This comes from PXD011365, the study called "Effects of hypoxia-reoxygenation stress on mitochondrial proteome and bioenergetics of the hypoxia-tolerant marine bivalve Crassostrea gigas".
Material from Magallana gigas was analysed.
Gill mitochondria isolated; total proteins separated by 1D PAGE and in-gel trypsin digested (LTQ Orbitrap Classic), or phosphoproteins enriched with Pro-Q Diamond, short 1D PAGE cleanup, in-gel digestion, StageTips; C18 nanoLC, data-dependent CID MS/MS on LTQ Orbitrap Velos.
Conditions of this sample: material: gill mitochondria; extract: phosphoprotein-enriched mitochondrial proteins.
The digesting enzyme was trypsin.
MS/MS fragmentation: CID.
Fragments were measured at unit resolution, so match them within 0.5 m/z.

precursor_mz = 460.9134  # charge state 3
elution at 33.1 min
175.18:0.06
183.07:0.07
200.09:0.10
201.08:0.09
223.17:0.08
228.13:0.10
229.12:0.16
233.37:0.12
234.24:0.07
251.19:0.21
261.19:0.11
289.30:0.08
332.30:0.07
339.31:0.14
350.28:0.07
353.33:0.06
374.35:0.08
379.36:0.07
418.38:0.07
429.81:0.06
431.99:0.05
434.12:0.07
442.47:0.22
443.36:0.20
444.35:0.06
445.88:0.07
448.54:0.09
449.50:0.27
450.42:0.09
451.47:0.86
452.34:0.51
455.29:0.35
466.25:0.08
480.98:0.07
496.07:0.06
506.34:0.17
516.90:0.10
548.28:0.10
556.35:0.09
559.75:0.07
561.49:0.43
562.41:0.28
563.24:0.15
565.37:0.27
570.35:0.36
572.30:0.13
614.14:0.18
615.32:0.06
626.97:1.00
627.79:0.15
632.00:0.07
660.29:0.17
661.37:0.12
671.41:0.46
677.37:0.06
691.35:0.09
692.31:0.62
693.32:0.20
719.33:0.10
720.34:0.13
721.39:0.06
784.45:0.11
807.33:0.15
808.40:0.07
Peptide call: KLQLC[+71.0371]EEYKR
Match confidence: 0.35
Alternative assignments: something unlisted - 0.65
Observed mass: 1379.718 Da
Peak assignments:
ion	m/z
y1	175.18
precursor-H2O³⁺	455.29
y3	466.25
y7²⁺	506.34
y8²⁺	570.35
y9²⁺	626.97